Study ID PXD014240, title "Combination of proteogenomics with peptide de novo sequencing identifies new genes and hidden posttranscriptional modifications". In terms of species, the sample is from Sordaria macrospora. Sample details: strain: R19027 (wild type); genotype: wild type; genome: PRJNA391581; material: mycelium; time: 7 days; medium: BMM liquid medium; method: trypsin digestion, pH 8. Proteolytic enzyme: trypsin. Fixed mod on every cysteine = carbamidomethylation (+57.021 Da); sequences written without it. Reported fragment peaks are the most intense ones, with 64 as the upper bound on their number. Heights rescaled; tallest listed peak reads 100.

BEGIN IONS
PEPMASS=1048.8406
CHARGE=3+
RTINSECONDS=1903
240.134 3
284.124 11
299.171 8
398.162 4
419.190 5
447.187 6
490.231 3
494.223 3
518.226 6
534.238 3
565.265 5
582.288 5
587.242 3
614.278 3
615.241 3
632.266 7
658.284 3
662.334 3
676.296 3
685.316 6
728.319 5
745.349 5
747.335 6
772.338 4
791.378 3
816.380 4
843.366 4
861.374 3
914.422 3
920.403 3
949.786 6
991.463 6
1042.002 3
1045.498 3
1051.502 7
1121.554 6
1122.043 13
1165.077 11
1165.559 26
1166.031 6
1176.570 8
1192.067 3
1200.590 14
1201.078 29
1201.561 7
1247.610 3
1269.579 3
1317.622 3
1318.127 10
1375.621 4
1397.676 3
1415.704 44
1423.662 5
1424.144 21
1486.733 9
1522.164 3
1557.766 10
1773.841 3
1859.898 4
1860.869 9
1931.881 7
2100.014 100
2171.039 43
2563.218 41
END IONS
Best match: IANPDAYASAAPAASSEAAPAAGKAEEKEEEK
Confidence: 0.99
Not ruled out: none close
PTMs: none
Formula: C133H210N36O52
Share of listed intensity explained: 67%
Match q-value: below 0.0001
Organism: Sordaria macrospora
Measured neutral mass: 3143.500 Da
Peaks accounted for: 240.134 (int AAP) | 284.124 (int PDA) | 299.171 (b3) | 447.187 (int PDAY) | 494.223 (b5-17) | 518.226 (int PDAYA) | 534.238 (y4) | 565.265 (b6-17) | 582.288 (b6) | 662.334 (y5) | 728.319 (b7-17) | 745.349 (b7) | 791.378 (y6) | 816.380 (b8) | 920.403 (y7) | 991.463 (y8) | 1042.002 (y21-17^2+) | 1045.498 (b11) | 1121.554 (y23^2+) | 1165.077 (y24^2+) | 1176.570 (y10) | 1192.067 (y25-17^2+) | 1200.590 (y25^2+) | 1247.610 (y11) | 1317.622 (y27^2+) | 1397.676 (y13-18) | 1415.704 (y13) | 1423.662 (y29^2+) | 1486.733 (y14) | 1557.766 (y15) | 1773.841 (y17) | 1860.869 (y18) | 1931.881 (y19) | 2100.014 (y21) | 2171.039 (y22) | 2563.218 (y26)